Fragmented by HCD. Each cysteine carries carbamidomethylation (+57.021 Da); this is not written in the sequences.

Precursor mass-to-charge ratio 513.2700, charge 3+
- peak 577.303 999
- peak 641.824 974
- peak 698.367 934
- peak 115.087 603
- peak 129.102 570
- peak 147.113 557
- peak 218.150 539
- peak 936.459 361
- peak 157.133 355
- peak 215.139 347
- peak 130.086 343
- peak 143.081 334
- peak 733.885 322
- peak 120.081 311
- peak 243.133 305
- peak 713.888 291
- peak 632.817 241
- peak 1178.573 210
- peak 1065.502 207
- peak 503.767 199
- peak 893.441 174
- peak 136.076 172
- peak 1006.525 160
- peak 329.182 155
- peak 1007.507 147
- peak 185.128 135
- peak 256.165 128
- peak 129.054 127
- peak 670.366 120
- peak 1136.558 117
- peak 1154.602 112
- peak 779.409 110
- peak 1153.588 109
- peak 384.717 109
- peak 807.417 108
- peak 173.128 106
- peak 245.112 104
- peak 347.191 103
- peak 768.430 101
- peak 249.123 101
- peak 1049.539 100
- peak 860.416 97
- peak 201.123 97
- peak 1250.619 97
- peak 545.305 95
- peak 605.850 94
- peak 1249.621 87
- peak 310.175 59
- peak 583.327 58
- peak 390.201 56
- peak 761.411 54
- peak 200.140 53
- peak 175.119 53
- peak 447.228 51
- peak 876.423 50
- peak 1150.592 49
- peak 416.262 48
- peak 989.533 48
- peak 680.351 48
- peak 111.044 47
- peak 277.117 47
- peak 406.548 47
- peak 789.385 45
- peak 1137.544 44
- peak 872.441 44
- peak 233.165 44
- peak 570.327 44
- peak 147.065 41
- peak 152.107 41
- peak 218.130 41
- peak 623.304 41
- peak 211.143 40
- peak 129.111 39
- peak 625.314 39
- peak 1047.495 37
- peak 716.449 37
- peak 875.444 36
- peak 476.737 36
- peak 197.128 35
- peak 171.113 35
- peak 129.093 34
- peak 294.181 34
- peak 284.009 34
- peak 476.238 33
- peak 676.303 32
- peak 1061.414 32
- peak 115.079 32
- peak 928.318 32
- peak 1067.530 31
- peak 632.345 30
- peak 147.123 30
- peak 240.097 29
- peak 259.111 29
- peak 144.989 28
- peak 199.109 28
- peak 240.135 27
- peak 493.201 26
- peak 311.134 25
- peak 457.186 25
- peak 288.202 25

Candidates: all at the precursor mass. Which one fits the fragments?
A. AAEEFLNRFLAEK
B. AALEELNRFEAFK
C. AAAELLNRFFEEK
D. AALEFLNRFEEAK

D (AALEFLNRFEEAK). Per candidate, the matched b and y ions number 5 for A, 9 for B, 4 for C and 18 for D.

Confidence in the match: confident, 99%
Fragment assignments:
y1	147.11
y2	218.15
y3	347.19
y4	476.24
y5	623.30
y6	779.41
y6++	390.20
y7	893.44
y7++	447.23
y8	1006.53
y8++	503.77
y9	1153.59
y9++	577.30
y10++	641.82
y11++	698.37
y12++	733.89
b2	143.08
b3	256.17
y1-H2O	129.10
y1-NH3	130.09
y2-H2O	200.14
y2-NH3	201.12
y3-H2O	329.18
y7-H2O	875.44
y7-NH3	876.42
y9-NH3	1136.56
y10-H2O++	632.82
a2	115.09
int AL-CO	157.13
int AL	185.13
int LE-CO	215.14
int LE	243.13
int EF-CO	249.12
int EF	277.12
imm(F)	120.08